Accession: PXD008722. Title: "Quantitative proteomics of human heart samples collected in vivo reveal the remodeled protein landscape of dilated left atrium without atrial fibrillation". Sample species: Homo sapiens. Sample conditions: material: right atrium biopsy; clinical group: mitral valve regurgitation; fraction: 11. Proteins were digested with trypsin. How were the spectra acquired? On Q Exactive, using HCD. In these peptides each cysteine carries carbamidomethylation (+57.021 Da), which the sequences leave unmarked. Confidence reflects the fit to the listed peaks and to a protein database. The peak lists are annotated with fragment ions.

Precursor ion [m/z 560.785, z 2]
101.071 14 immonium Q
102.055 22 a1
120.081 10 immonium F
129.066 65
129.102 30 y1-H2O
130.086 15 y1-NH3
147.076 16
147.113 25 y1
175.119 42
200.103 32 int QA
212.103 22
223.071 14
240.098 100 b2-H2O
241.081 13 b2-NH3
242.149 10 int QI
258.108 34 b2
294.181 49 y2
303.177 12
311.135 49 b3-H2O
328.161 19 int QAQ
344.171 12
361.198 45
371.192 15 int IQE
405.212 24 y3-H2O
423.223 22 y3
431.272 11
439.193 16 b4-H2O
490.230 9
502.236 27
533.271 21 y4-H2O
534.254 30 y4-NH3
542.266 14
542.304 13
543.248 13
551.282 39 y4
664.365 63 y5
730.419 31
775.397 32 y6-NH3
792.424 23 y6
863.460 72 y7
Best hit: EQAQIQEFK - 0.99
PTMs: none; Chemical formula: C49H77N13O17; Theoretical neutral mass: 1119.5560 Da; Explained intensity: 69%; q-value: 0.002; Protein's organism: Homo sapiens; Precursor neutral mass: 1119.555 Da; Residues the ladder does not order: E1-Q2